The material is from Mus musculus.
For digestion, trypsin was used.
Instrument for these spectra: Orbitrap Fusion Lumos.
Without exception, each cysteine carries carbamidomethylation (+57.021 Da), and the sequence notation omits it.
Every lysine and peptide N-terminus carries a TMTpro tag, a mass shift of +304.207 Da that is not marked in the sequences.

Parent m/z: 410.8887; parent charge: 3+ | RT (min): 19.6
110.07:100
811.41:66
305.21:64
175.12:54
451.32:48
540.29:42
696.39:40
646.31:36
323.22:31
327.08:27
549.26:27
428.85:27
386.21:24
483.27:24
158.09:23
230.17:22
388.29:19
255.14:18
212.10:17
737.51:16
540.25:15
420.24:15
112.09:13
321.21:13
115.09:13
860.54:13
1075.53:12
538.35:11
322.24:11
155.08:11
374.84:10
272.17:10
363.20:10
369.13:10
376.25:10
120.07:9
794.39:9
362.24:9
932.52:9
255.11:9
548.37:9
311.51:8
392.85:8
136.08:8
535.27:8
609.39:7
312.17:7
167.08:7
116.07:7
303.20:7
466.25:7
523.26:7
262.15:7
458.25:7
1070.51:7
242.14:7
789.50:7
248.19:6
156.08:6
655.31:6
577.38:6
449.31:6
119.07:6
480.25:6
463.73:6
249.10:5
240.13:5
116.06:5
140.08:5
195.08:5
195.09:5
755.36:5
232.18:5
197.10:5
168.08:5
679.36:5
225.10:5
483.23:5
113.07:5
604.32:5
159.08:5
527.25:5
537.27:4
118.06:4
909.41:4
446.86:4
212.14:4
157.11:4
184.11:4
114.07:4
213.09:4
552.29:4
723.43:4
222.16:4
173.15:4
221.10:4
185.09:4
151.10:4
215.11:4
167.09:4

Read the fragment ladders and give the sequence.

At charge 3+, a precursor m/z of 410.8887 gives a neutral mass of 1229.644 Da.

The y series is read from the C-terminus and starts from water plus a proton (19.018):
y1 175.12: +156.10 = R
y2 272.17: +97.05 = P
y? 386.21: +114.04 = a gap consistent with N, or G + G
y? 483.27: +97.06 = P
y? 540.29: +57.02 = G
y? 696.39: +156.10 = R
y? 811.41: +115.02 = D
From: last y ion; to: whole peptide (MH+); difference: 419.24 = a gap consistent with D, after taking off the terminal +304.21

Here is the b series, read from the N-terminus and starting from a proton (1.007):
b1 420.24: +419.23 = a gap consistent with D, after taking off the terminal +304.21
b2 535.27: +115.03 = D

Sequence with mass gaps: {419.23}DRGP{114.04}PR.

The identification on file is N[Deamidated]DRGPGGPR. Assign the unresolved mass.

Gap 419.23 -> [TMTpro]-N[Deamidated] (419.234)
Gap 114.04 -> GG (114.043)
Peptide mass: 1229.644 Da (calculated).

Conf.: high, 99%
Interpreted peaks: {"y1": 175.12, "y2": 272.17, "y4": 386.21, "y5": 483.27, "y5^2": 242.14, "y6": 540.29, "y7": 696.39, "y8": 811.41, "b1": 420.24, "b2": 535.27, "b7^2": 480.25, "y1-18": 157.11, "y1-17": 158.09, "y2-17": 255.14, "y3-17": 312.17, "y6-17": 523.26, "y7-17": 679.36, "y8-17": 794.39, "internal GPG": 212.10, "R-17 immonium": 112.09, "cleaved tag": 305.21}